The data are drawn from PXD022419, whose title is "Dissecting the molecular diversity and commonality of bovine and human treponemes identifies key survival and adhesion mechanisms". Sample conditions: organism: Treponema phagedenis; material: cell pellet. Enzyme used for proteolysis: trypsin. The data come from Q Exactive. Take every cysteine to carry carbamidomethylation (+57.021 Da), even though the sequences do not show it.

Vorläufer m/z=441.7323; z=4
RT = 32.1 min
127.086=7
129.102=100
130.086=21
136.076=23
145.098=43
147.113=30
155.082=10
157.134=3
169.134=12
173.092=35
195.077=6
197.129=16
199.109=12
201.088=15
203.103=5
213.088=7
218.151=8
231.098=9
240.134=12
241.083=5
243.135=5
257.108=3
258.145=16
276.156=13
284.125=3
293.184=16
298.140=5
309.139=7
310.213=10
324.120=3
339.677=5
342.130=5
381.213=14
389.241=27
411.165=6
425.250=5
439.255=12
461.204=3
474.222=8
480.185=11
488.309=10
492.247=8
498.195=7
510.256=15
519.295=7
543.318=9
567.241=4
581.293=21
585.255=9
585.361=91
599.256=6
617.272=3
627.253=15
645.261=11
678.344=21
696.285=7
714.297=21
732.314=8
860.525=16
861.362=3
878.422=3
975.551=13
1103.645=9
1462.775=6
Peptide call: TAEETEKDFKPVLEK
Reliability: almost certain
Also possible: -
Modified residues: none | Calculated monoisotopic mass: 1762.8989 Da | Matched intensity: 65% | Backbone bonds with an ion: 10 of 14 | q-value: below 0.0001 | Source protein: Chaperone protein HtpG (htpG, A0AAE6M825) | Position in protein: 513-527 | Neutral mass: 1762.900 Da | Order taken from the database: T1-A2, E4-E6, F9-K10
What each peak is: {"129.10": "y1-H2O", "130.09": "y1-NH3", "145.10": "a2", "147.11": "y1", "155.08": "b2-H2O", "169.13": "internal-PV-CO", "173.09": "b2", "197.13": "internal-PV", "201.09": "internal-AE", "203.10": "internal-ET-CO", "213.09": "internal-ET-H2O", "231.10": "internal-ET", "243.14": "internal-LE", "258.15": "y2-H2O", "276.16": "y2", "284.13": "b3-H2O", "293.18": "y5++", "310.21": "internal-PVL", "389.24": "y3", "439.26": "internal-PVLE", "474.22": "internal-TEKD", "488.31": "y4", "519.30": "internal-KDFK", "543.32": "y9-H2O++", "585.36": "y5", "860.53": "y7", "975.55": "y8", "1103.65": "y9", "1462.78": "y12"}